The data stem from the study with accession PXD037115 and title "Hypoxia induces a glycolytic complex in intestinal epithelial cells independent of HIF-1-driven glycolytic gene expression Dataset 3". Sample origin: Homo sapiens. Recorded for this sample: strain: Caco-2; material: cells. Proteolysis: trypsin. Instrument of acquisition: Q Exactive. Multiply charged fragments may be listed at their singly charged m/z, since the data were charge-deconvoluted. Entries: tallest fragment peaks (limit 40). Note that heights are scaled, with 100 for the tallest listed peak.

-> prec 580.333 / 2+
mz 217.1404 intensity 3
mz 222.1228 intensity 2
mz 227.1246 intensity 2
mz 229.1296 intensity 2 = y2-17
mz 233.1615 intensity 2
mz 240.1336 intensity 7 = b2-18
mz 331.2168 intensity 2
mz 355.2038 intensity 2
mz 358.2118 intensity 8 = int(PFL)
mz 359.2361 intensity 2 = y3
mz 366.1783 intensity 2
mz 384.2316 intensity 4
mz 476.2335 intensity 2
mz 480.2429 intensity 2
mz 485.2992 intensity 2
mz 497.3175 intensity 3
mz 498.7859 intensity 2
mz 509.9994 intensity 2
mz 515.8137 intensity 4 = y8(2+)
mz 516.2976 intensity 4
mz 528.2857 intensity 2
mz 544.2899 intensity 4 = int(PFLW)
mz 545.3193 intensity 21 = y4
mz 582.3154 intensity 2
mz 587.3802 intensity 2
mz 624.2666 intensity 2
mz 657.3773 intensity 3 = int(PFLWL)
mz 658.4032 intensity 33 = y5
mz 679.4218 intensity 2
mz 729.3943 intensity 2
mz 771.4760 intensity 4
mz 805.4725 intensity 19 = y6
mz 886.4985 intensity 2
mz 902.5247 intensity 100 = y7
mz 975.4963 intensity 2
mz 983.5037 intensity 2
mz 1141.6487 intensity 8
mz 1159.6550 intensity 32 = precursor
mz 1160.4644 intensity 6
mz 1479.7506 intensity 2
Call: EKPFLWLAR
ID confidence: 99%
Mods: none
Formula: C57H86N14O12
Calculated monoisotopic mass: 1158.6550 Da
Matched intensity: 77%
Bond coverage: 6 of 8
Organism: Homo sapiens
Observed mass: 1158.651 Da
Cleavage: one end was not made by the enzyme